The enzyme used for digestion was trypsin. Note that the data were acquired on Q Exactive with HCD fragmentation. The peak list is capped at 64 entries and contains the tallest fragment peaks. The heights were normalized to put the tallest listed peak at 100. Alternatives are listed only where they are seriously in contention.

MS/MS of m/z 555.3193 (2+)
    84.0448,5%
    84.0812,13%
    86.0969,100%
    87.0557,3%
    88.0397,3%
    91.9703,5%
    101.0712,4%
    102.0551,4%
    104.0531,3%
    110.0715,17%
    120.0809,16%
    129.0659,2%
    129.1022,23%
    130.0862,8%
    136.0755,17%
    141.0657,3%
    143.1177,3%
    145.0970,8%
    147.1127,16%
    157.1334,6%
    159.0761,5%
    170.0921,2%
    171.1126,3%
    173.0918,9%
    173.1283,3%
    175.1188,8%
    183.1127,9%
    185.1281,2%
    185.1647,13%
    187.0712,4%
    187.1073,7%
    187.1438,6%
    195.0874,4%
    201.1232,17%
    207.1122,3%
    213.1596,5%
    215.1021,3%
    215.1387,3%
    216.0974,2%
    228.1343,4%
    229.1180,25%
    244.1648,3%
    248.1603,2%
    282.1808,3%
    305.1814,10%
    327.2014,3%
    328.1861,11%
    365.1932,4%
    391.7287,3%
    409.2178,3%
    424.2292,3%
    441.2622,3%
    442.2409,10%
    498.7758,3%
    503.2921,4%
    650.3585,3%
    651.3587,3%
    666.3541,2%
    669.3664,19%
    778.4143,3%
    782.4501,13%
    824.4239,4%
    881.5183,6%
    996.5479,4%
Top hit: LDVINLHGTK 99%
Modified residues: none
Molecular formula: C49H84N14O15
Calculated monoisotopic mass: 1108.6241 Da
Explained intensity: 70%
Bond coverage: 8 of 9
Measured neutral mass: 1108.624 Da
Order taken from the database: N5-L6
Interpreted peaks:
    84.0448,5% (?)
    84.0812,13% (immonium K-NH3)
    86.0969,100% (immonium L/I)
    87.0557,3% (immonium N)
    88.0397,3% (immonium D)
    91.9703,5% (?)
    101.0712,4% (?)
    102.0551,4% (?)
    104.0531,3% (?)
    110.0715,17% (immonium H)
    120.0809,16% (?)
    129.0659,2% (?)
    129.1022,23% (y(1)-H2O)
    130.0862,8% (y(1)-NH3)
    136.0755,17% (?)
    141.0657,3% (internal GT-H2O)
    143.1177,3% (?)
    145.0970,8% (?)
    147.1127,16% (y(1))
    157.1334,6% (?)
    159.0761,5% (internal GT)
    170.0921,2% (?)
    171.1126,3% (?)
    173.0918,9% (?)
    173.1283,3% (?)
    175.1188,8% (?)
    183.1127,9% (?)
    185.1281,2% (?)
    185.1647,13% (internal VI-CO)
    187.0712,4% (?)
    187.1073,7% (internal DV-CO)
    187.1438,6% (?)
    195.0874,4% (internal HG)
    201.1232,17% (a(2))
    207.1122,3% (?)
    213.1596,5% (internal VI)
    215.1021,3% (internal DV)
    215.1387,3% (?)
    216.0974,2% (?)
    228.1343,4% (internal IN)
    229.1180,25% (b(2))
    244.1648,3% (?)
    248.1603,2% (y(2))
    282.1808,3% (?)
    305.1814,10% (y(3))
    327.2014,3% (internal VIN)
    328.1861,11% (b(3))
    365.1932,4% (internal NLH)
    391.7287,3% (y(7)++)
    409.2178,3% (internal LHGT)
    424.2292,3% (y(4)-H2O)
    441.2622,3% (?)
    442.2409,10% (y(4))
    498.7758,3% (y(9)++)
    503.2921,4% (?)
    650.3585,3% (?)
    651.3587,3% (?)
    666.3541,2% (?)
    669.3664,19% (y(6))
    778.4143,3% (?)
    782.4501,13% (y(7))
    824.4239,4% (?)
    881.5183,6% (y(8))
    996.5479,4% (y(9))